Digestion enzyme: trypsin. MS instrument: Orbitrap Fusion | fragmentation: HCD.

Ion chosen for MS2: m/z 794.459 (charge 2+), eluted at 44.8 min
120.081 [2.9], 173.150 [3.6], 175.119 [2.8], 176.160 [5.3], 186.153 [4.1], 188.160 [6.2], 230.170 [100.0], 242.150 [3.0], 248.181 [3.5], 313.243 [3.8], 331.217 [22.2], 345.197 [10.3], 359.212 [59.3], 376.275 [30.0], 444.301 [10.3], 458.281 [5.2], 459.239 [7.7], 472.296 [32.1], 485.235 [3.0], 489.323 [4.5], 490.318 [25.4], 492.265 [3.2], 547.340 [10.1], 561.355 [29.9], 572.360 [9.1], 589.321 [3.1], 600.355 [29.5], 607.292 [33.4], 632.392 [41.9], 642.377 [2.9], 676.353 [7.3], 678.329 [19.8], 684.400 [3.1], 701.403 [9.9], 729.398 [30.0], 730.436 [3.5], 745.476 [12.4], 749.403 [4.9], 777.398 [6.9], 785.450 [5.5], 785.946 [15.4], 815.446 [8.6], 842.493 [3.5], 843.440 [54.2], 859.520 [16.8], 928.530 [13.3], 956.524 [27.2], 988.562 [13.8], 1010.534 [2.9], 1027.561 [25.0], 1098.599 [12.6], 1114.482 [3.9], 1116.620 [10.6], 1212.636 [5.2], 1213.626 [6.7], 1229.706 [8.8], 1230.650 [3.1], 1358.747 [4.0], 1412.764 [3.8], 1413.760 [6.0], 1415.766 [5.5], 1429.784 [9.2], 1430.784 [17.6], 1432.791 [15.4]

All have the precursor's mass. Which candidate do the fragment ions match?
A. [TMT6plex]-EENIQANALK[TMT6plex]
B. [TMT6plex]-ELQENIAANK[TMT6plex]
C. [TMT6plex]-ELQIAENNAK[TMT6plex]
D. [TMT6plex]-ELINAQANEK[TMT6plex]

Pick B, [TMT6plex]-ELQENIAANK[TMT6plex]. Matched fragment ions of the b and y series: 6 for A, 18 for B, 10 for C and 6 for D.

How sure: 99%
Annotated peaks: tag ion (230.170), internal-LQ (242.150), a1 (331.217), b1 (359.212), y1 (376.275), a2 (444.301), b2 (472.296), internal-LQEN (485.235), y2 (490.318), y3 (561.355), a3 (572.360), b3 (600.355), y4 (632.392), a4 (701.403), b4 (729.398), y5 (745.476), precursor-H2O++ (785.450), precursor-NH3++ (785.946), a5 (815.446), y6-NH3 (842.493), b5 (843.440), y6 (859.520), a6 (928.530), b6 (956.524), y7 (988.562), b7-NH3 (1010.534), b7 (1027.561), b8 (1098.599), y8 (1116.620), b9 (1212.636), y9 (1229.706)
Probably mixed in: [TMT6plex]-VEMSPADDNSFATTHGNK[TMT6plex], charge 3, m/z 793.73; its peaks: b2 (458.281), y3 (547.340), b3 (589.321), b4 (676.353), y4 (684.400)